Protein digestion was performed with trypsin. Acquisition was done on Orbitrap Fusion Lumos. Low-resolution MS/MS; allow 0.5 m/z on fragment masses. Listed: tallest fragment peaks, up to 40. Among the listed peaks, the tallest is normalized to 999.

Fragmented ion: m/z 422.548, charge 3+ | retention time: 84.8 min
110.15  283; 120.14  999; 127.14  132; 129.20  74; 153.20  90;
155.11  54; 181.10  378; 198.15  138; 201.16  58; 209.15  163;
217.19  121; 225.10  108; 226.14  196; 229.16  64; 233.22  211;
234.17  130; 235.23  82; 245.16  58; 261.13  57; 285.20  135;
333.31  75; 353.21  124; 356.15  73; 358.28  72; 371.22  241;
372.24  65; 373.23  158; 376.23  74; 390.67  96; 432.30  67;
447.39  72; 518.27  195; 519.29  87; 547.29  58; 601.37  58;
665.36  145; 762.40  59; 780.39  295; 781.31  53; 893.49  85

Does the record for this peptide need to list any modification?
Yes, list an acetaldehyde adduct on the N-terminus.

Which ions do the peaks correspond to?
| m/z | ion |
|---|---|
| 234.17 | y_2 +SK |
| 371.22 | y_3 +H |
| 518.27 | y_4 +F |
| 665.36 | y_5 +F |
| 333.31 | y_5++ |
| 780.39 | y_6 +D |
| 390.67 | y_6++ |
| 261.13 | y_6+++ |
| 893.49 | y_7 +L |
| 447.39 | y_7++ |
| 155.11 | b_1 +(+26)-Q |
| 226.14 | b_2 +A |
| 373.23 | b_3 +F |
| 601.37 | b_5 +LD |
| 129.20 | y_1-H2O |
| 353.21 | y_3-H2O |
| 762.40 | y_6-H2O |
| 547.29 | y_9-H2O++ |
| 209.15 | b_2-NH3 |
| 356.15 | b_3-NH3 |
| 127.14 | a_1 |
| 198.15 | a_2 |
| 110.15 | imm(H) |
| 120.14 | imm(F) |
| 372.24 | y_3 M+1 |
| 519.29 | y_4 M+1 |
| 781.31 | y_6 M+1 |

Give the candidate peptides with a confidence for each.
{"(+26)-QAFLDFFHSK": 0.90}

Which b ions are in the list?
b1, b2, b3 and b5.